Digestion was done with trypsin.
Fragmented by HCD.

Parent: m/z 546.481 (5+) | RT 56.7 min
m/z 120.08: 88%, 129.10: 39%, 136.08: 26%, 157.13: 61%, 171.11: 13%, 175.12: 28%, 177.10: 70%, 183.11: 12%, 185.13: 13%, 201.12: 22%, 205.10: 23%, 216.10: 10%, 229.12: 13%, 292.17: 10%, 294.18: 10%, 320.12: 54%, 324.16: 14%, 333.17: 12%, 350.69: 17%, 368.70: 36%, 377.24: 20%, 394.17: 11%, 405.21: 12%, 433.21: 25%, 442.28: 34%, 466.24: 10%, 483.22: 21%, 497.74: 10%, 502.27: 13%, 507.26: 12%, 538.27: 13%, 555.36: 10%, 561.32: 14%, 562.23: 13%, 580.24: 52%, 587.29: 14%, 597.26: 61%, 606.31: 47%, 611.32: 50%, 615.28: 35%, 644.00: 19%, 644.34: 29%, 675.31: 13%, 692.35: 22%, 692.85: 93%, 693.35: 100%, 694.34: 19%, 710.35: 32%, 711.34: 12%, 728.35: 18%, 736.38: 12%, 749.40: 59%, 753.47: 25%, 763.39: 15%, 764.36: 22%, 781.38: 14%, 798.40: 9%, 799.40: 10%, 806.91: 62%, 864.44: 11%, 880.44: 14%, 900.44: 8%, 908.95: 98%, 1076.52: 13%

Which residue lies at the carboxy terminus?
R, arginine.

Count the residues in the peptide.
It contains 23 residues.

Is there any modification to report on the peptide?
No, nothing to report.

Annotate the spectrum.
y10++ isotope (693.35), y14++ (908.95), y10++ (692.85), F immonium (120.08), int(GF-CO) (177.10), y12++ (806.91), b6-H2O (597.26), int(LA-CO) (157.13), y11++ (749.40), int(GFD) (320.12), y9++ (611.32), y14+++ (606.31), y5++ (368.70), b6 (615.28), b7-H2O (710.35), y15+++ isotope (644.34), y1 (175.12), Y immonium (136.08), int(IGFD) (433.21), int(GF) (205.10), int(DI-CO) (201.12), b5-H2O (483.22), y15+++ (644.00), b7 (728.35), y13++ (880.44), y13+++ (587.29), b8-H2O (781.38), int(LA) (185.13), y12+++ (538.27), int(DI) (229.12), int(IG) (171.11), y8-NH3 (1076.52), y5 (736.38), y7++ (497.74), y3 (466.24), int(YK) (292.17), b8 (799.40), y12-NH3++ (798.40), y14-NH3++ (900.44)

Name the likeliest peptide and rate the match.
EGKGENLAIGFDIYKVEENRQYR [confident]

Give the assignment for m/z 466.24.
The ion observed at m/z 466.24 is y3. It represents the last 3 residues (QYR), charge 1+.

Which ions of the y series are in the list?
y1, y3, y5, y7, y9, y10, y11, y12, y13, y14 and y15.

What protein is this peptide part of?
Calpain-5 (CAPN5, O15484), residues 416 to 438.

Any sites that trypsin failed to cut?
Cleavage did not occur after K3, K15 and R20; the total is 3.